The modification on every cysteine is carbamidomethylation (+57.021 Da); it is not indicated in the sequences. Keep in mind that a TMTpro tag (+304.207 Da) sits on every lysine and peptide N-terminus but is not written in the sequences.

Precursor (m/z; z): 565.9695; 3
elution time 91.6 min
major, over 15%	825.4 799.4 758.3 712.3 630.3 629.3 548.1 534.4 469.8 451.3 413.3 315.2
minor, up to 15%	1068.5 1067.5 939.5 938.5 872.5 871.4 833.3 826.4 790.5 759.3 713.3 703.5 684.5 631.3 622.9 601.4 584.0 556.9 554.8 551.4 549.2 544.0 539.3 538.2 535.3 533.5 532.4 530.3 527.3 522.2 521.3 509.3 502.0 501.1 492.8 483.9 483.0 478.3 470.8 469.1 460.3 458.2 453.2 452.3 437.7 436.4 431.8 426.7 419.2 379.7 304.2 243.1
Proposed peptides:
1. FMELLEPLN[+0.9840]ER [highly likely, 95%]
Modified residues: deamidation on N9
Formula: C70[13C]7H123N15[15N]2O23S
Theoretical neutral mass: 1694.8874 Da
Error: -0.4 ppm
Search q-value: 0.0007
Observed mass: 1694.887 Da
Ion assignments: 304.2 -> y2+, 315.2 -> y5++, 379.7 -> y6++, 413.3 -> b4++, 419.2 -> y3+, 436.4 -> y7++, 469.8 -> b5++, 492.8 -> y8++, 532.4 -> y4+, 534.4 -> b6++, 622.9 -> y10++, 629.3 -> y5+, 630.3 -> y5+ 13C, 712.3 -> b3+, 713.3 -> b3+ 13C, 758.3 -> y6+, 759.3 -> y6+ 13C, 825.4 -> b4+, 826.4 -> b4+ 13C, 871.4 -> y7+, 872.5 -> y7+ 13C, 938.5 -> b5+, 939.5 -> b5+ 13C, 1067.5 -> b6+, 1068.5 -> b6+ 13C

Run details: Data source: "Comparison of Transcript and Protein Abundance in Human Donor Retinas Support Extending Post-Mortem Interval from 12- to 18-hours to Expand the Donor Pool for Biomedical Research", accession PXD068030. Sample from Homo sapiens. Retina punches were lysed in SDS/TEAB by bead beating and sonication, then S-Trap trypsin digested and TMTpro 16-plex labelled. The mixture was split into 20 online high-pH fractions, then run on low-pH 140-min RP LC on an Orbitrap Eclipse with SPS-MS3. The sample: material: retina (macular punch inferior to fovea); mixed in multiplex: post-mortem interval 12 h and 18 h, 7 donors; fraction: high pH fraction 25% acetonitrile. Digested with trypsin. Recorded with CID fragmentation (instrument: Orbitrap Eclipse). MS2 resolution: low (0.5 m/z tolerance).